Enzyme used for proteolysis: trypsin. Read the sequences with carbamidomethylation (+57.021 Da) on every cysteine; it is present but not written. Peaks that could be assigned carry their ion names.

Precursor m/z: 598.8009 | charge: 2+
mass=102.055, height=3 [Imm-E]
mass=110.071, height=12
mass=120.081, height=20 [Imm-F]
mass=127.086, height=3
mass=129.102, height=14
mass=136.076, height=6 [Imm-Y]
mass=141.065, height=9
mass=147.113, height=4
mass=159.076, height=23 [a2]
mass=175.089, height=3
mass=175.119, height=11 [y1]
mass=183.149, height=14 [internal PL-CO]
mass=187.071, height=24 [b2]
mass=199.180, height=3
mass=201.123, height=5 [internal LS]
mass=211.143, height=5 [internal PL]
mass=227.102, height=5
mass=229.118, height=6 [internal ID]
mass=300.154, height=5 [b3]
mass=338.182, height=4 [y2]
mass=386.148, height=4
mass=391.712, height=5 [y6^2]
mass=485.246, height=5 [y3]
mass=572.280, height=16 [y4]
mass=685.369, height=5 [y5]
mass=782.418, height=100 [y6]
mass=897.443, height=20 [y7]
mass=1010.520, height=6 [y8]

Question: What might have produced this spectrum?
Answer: GEIDPLSFYR
Chance of being right: 99%